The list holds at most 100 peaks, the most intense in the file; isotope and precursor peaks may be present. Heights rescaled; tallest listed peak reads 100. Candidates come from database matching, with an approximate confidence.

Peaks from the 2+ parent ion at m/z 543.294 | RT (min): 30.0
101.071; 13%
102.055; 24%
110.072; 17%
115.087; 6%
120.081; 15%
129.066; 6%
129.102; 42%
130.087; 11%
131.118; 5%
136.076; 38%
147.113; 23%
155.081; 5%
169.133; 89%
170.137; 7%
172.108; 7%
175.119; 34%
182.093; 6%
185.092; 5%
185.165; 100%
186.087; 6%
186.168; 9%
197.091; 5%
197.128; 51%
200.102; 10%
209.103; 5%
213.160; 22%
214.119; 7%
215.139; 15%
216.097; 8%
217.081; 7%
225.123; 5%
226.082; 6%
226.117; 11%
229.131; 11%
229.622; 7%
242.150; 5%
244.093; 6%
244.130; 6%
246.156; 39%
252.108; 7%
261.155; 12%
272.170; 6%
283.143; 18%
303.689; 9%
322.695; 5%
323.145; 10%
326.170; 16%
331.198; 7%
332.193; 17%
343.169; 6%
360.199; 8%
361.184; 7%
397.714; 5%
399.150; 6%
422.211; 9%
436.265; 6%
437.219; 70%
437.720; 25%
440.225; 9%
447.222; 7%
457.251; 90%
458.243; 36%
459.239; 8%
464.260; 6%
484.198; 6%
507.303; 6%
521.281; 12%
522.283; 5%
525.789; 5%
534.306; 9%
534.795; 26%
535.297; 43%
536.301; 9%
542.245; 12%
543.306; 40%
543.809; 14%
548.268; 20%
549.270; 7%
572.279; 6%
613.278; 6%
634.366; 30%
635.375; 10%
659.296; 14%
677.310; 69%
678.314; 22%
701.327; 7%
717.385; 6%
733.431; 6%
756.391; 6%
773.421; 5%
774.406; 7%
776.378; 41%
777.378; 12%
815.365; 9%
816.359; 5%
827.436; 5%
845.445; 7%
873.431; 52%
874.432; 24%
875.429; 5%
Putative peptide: VIPVETDANK (confident, 99%)
Theoretical neutral mass: 1084.5764 Da
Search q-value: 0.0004
From protein: Large ribosomal subunit protein mL54 (mRpL54, Q8T9B2)
Neutral mass: 1084.573 Da
Peak assignments:
m/z 147.11: y1 +K
m/z 261.16: y2 +N
m/z 332.19: y3 +A
m/z 447.22: y4 +D
m/z 548.27: y5 +T
m/z 677.31: y6 +E
m/z 776.38: y7 +V
m/z 873.43: y8 +P
m/z 437.22: y8(2+)
m/z 213.16: b2 +VI
m/z 129.10: y1-18
m/z 130.09: y1-17
m/z 244.13: y2-17
m/z 659.30: y6-18
m/z 185.17: a2
m/z 326.17: int(PVE)
m/z 542.25: int(PVETD)
m/z 102.06: imm E
m/z 186.17: a2 iso1
m/z 437.72: y8(2+) iso1
m/z 549.27: y5 iso1
m/z 678.31: y6 iso1
m/z 777.38: y7 iso1
m/z 874.43: y8 iso1
m/z 875.43: y8 iso2

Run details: Organism of origin: Drosophila melanogaster. The peptides come from proteins digested with trypsin. Fragmentation was carried out by HCD, with Q Exactive as the instrument.